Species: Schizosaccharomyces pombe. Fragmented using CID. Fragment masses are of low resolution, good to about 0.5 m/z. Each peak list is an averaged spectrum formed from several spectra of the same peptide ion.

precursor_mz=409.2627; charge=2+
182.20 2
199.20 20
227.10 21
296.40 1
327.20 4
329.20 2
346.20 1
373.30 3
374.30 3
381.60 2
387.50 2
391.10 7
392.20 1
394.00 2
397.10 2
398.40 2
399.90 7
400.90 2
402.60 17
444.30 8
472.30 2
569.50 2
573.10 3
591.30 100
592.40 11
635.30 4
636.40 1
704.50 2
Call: LLFPSIK
Estimated probability: 40%
Other contenders: LLFPISK, probability 15%
More than one peptide fits the precursor and some of the fragments.
Fragment annotation, assuming the first: y4 (444.30), y5 (591.30), y6 (704.50), b2 (227.10), b3 (374.30), a2 (199.20), y5 13C (592.40)